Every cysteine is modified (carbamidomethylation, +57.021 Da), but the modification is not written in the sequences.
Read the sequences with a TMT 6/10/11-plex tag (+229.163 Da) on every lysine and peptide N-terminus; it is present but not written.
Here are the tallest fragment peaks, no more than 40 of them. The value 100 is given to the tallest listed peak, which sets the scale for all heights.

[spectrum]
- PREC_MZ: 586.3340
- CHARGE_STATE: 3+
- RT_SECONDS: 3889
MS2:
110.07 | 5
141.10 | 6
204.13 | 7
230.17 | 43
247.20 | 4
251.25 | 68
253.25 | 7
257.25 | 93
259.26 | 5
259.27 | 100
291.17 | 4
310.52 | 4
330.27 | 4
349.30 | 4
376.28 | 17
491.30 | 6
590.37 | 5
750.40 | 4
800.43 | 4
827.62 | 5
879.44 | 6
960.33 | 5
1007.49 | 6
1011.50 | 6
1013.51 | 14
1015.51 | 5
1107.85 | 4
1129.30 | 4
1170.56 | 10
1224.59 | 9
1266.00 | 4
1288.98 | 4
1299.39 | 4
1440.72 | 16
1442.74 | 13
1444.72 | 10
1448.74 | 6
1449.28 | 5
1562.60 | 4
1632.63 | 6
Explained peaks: y1 +K at 376.28 | y2 +D at 491.30 | y3 +V at 590.37 | y4 +C at 750.40 | y5 +E at 879.44 | y6 +Q at 1007.49 | y7 +Y at 1170.56 | tag ion at 230.17
Peptide matches:
* KYQECVDK - 90%
Modifications: only the fixed ones; Theoretical neutral mass: 1755.9798 Da; Precursor error: +0.2 ppm; Protein: DnaJ homolog subfamily C member 3 (MGAL_10B059876, A0A8B6BPW4); Location: 281-288; Taxon: Mytilus galloprovincialis; Precursor neutral mass: 1755.980 Da; Order not shown by the fragments: none

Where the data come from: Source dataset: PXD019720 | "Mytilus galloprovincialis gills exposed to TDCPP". The origin of the sample is Mytilus galloprovincialis. Recorded for this sample: run type: fraction series; material: gills; mixed conditions: control, solvent control (acetone) and TDCPP 10 µg/L at 7 and 28 days; extract: high pH reversed-phase peptide fraction; fraction: fraction 4. Proteolytic enzyme: trypsin. Acquisition instrument: LTQ Orbitrap Elite.